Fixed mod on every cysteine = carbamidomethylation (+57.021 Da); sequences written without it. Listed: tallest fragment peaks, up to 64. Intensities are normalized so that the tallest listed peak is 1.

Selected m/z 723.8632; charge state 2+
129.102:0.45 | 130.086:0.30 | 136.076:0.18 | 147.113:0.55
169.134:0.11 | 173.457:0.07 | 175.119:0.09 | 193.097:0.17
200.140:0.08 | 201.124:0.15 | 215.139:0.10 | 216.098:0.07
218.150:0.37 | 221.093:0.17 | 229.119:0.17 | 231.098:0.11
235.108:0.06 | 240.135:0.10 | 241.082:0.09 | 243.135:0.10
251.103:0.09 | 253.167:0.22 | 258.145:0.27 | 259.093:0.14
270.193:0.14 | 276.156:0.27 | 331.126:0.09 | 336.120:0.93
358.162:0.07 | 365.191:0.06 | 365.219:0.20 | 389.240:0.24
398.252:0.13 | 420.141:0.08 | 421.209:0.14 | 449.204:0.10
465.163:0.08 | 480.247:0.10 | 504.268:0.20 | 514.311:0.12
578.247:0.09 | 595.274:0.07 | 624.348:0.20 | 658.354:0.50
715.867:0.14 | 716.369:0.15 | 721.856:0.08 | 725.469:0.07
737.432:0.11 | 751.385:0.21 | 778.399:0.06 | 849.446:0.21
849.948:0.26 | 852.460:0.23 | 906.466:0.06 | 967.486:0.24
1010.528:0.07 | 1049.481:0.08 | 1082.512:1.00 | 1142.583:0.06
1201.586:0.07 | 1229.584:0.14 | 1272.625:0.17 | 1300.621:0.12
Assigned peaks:
mz,ion
1082.512,b9
147.113,y1
129.102,y1-18
218.150,y2
130.086,y1-17
967.486,b8
852.460,b7
253.167,b2-17
365.219,y3
624.348,b5
1272.625,a11
201.124,y2-17
1229.584,b10
270.193,b2
398.252,b3
1300.621,b11
737.432,b6
480.247,y4
578.247,y5-17
1049.481,y9
200.140,y2-18
595.274,y5
358.162,internal ELN[+0.9840]
1201.586,a10
ID: LRQPELN[+0.9840]DDFAK
Reliability: almost certain
Modifications: deamidation on N7; Calculated monoisotopic mass: 1445.7151 Da; Matched intensity: 46%; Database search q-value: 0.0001; From protein: Trigger factor (tig, Q8R5Z2); Location: 244-255; Measured neutral mass: 1445.712 Da

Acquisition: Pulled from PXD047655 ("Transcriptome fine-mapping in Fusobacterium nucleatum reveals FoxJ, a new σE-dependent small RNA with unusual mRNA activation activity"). Species sampled: Fusobacterium nucleatum subsp. nucleatum ATCC 23726. Experimental condition: strain: ATCC 23726; material: cells; genome: NZ_CP028109.1. The proteins had been digested by trypsin. Spectra were recorded on Orbitrap Fusion using HCD fragmentation.